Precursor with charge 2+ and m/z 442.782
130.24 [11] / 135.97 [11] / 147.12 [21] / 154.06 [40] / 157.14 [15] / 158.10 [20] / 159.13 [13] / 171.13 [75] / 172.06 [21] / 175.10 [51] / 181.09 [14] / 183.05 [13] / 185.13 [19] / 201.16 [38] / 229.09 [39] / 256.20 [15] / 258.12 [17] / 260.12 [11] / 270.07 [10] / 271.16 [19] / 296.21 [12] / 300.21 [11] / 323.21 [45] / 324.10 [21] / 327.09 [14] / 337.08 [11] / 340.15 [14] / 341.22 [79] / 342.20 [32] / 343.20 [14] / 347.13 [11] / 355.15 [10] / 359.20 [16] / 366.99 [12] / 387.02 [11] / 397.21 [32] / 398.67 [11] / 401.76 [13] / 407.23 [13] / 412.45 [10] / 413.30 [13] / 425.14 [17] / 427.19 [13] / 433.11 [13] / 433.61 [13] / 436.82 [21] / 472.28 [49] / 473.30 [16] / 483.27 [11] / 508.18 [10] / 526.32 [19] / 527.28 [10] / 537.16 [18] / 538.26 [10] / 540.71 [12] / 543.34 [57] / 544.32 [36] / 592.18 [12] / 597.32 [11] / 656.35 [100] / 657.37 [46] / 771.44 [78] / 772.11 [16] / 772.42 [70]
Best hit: IDLALALR (99%)
Modifications: none | Chemical formula: C40H73N11O11 | Monoisotopic mass: 883.5491 Da | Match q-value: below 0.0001 | From protein: Biotin synthase (bioB, Q10YQ3) | Location: 254-261 | Taxon: Trichodesmium erythraeum | Neutral mass: 883.549 Da | Residues the ladder does not order: none
Fragment ions: 175.10 is y1, 359.20 is y3, 472.28 is y4, 543.34 is y5, 656.35 is y6, 771.44 is y7, 229.09 is b2, 413.30 is b4, 526.32 is b5, 597.32 is b6, 158.10 is y1-NH3, 271.16 is y2-NH3, 341.22 is y3-H2O, 201.16 is a2, 473.30 is y4+i, 657.37 is y6+i

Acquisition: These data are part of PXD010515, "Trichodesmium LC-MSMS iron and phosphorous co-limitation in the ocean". Organism: Trichodesmium erythraeum IMS101. Protease used: trypsin. The spectra were recorded on Orbitrap Fusion. The fragment scans are low resolution (about ±0.5 m/z).